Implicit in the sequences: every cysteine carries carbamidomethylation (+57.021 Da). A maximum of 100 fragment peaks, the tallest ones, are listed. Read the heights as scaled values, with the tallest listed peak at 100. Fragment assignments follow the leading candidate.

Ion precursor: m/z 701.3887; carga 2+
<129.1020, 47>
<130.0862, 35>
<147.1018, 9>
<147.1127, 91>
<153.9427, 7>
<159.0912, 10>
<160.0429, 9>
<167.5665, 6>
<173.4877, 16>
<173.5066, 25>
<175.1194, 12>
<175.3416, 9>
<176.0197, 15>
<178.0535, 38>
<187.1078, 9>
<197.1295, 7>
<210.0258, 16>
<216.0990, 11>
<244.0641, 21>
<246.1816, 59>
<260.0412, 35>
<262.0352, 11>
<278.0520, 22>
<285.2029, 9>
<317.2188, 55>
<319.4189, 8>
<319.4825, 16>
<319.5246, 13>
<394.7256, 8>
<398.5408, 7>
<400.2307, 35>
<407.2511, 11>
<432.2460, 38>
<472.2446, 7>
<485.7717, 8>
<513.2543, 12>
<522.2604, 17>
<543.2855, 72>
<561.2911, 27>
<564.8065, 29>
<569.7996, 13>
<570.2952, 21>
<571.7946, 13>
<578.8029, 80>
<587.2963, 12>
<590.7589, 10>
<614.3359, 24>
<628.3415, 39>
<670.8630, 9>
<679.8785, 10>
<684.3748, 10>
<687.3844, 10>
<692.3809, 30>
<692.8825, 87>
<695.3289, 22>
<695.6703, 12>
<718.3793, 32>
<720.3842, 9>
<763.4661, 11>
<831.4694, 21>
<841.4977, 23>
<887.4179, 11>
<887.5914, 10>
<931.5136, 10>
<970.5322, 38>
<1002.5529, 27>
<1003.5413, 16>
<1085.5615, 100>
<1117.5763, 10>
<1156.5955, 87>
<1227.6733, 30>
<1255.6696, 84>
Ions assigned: 129.10 y1-H2O; 130.09 y1-NH3; 147.11 y1; 216.10 internal NT; 246.18 y2; 285.20 b2; 317.22 y3; 400.23 b3; 432.25 y4; 485.77 b8++; 543.29 b9++; 561.29 y5; 569.80 b10-H2O++; 570.30 b10-NH3++; 578.80 b10++; 614.34 y11-H2O++; 628.34 b11++; 692.38 p-H2O++; 692.88 p-NH3++; 841.50 b7; 970.53 b8; 1002.55 y9; 1085.56 b9; 1117.58 y10; 1156.60 b10; 1227.67 y11-H2O; 1255.67 b11
Proposed peptides: {"RKDINTIEDAVK": "near certain"}
Modified residues: none
Calculated monoisotopic mass: 1400.7623 Da
From protein: NAD-dependent protein deacetylase sirtuin-1 (SIRT1, Q96EB6)
Location: 237-248
Protein's organism: Homo sapiens
Residues the ladder does not order: R1-K2, I4-I7

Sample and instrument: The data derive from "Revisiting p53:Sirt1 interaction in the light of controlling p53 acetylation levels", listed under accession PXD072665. The material is from Homo sapiens. Recombinant proteins cross-linked with DSBU (50-fold excess, 4 °C, 60 min) or incubated with NAD+; digested with trypsin/AspN or ArgC; nano-LC C18 120 min gradient; timsTOF Pro DDA-PASEF. Protein digestion was performed with trypsin. Fragmentation technique: HCD.